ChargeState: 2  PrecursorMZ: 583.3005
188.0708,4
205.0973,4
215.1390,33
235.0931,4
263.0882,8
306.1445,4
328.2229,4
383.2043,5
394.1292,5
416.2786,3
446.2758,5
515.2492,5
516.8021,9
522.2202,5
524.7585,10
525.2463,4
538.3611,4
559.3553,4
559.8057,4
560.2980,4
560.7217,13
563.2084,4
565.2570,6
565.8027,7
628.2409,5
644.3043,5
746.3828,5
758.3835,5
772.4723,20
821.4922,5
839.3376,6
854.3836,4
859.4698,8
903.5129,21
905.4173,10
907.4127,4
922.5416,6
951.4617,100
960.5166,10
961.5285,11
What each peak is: {"215.1390": "y2 +PV", "328.2229": "y3 +I", "538.3611": "y5 +PL", "772.4723": "y7 +PH", "903.5129": "y8 +M", "263.0882": "b2 +MM", "394.1292": "b3 +M", "628.2409": "b5 +PH", "951.4617": "b8 +PLI", "524.7585": "b9 2+ +P", "235.0931": "a2"}
Call: MMMPHPLIPV [65%]; alternatively MMMPHPLLPV [35%]
Observed mass: 1164.586 Da

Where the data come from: The origin of the sample is Homo sapiens. Sample details: material: CD34-enriched hematopoietic progenitor cells from mobilized blood; clinical group: benign (no hematological malignancy); extract: HLA class I peptides (W6/32 immunoaffinity); method: nano-LC-MS/MS, Orbitrap Fusion Lumos, CID, positive. No protease step here; the peptides were measured undigested. Fragmentation = CID.